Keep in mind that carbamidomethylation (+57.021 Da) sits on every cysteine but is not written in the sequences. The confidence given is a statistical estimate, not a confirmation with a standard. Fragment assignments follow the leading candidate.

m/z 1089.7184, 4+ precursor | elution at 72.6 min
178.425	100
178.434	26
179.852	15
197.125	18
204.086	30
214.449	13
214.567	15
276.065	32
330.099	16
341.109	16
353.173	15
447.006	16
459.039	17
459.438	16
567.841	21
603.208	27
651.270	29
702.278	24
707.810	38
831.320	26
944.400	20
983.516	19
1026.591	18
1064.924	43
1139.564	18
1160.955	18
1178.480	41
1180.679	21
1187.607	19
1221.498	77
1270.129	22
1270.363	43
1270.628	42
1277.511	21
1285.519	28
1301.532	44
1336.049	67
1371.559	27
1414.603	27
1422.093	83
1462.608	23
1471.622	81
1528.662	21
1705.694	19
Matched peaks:
1221.498 → y20 2+
1285.519 → y21 2+
1336.049 → y22 2+
1371.559 → y23 2+
1422.093 → y24 2+
1471.622 → y25 2+
276.065 → b2
603.208 → b5
702.278 → b6
831.320 → b7
944.400 → b8
1301.532 → b11
1414.603 → b12
1705.694 → y14-H2O
1462.608 → y25-H2O 2+
Potential peptides:
* CDPTEVELDNQIVTATQSNICDEDSATETCYTYDRNK, 90%
Mods: only the fixed ones; Calculated monoisotopic mass: 4354.8424 Da; Precursor error: +0.5 ppm; Intensity explained: 45%; Observed mass: 4354.844 Da; Order not fixed by the main ion series: C1-D2, P3-E5, D9-Q11, S18-K37

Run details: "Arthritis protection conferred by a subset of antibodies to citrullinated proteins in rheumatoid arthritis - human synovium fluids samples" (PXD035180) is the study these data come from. Derived from Homo sapiens. Conditions of this sample: material: synovial fluid, immunoprecipitated; clinical group: rheumatoid arthritis. The proteins were cleaved with trypsin. Measured on Orbitrap Fusion Lumos (HCD).